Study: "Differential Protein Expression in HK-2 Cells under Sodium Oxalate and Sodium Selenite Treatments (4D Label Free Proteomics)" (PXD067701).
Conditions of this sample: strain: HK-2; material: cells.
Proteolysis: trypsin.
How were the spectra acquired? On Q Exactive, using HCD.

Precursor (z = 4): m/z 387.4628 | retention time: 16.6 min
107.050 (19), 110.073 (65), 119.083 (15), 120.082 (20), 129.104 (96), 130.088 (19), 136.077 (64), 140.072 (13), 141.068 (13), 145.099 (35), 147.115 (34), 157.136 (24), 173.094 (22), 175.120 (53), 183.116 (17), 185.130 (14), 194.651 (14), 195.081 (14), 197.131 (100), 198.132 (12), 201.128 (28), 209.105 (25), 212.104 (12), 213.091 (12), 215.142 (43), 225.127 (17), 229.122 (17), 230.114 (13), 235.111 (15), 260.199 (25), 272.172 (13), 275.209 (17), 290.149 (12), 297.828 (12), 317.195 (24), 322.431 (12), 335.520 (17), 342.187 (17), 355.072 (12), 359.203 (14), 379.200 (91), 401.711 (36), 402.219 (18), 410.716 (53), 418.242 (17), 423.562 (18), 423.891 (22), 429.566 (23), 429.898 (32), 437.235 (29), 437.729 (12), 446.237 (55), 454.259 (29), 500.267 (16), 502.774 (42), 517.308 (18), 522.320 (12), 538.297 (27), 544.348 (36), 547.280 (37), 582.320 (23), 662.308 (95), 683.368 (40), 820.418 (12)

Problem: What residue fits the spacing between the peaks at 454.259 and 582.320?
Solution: Delta = 128.061; match: glutamine (Q) (residue mass 128.059).

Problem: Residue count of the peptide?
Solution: A total of 14 residues.

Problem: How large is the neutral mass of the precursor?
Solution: It comes to 1545.822 Da, via (m/z − 1.00728) × 4.

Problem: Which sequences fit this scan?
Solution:
1. ELQTALAHTQHAAR, 99%

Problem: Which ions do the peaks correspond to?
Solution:
| m/z | ion |
|---|---|
| 110.07 | Imm-H |
| 175.12 | y1 |
| 215.14 | a2 |
| 225.13 | b2-H2O |
| 297.83 | y8^3 |
| 317.20 | y3 |
| 335.52 | y9^3 |
| 342.19 | y6^2 |
| 359.20 | y10^3 |
| 401.71 | y7-H2O^2 |
| 410.72 | y7^2 |
| 437.24 | y4-NH3 |
| 437.73 | y8-NH3^2 |
| 446.24 | y8^2 |
| 454.26 | y4 |
| 502.77 | y9^2 |
| 538.30 | y10^2 |
| 547.28 | b10^2 |
| 582.32 | y5 |
| 683.37 | y6 |
| 820.42 | y7 |

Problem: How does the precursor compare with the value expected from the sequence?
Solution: The m/z should be 387.4576 in theory, so the error is +13.5 ppm.

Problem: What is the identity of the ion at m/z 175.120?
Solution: The peak at m/z 175.120 is y1: the last residue (R), charge 1+.

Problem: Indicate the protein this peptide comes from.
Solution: Golgin subfamily A member 2 (GOLGA2, Q08379), residues 232 to 245.

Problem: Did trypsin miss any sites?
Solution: Zero missed sites.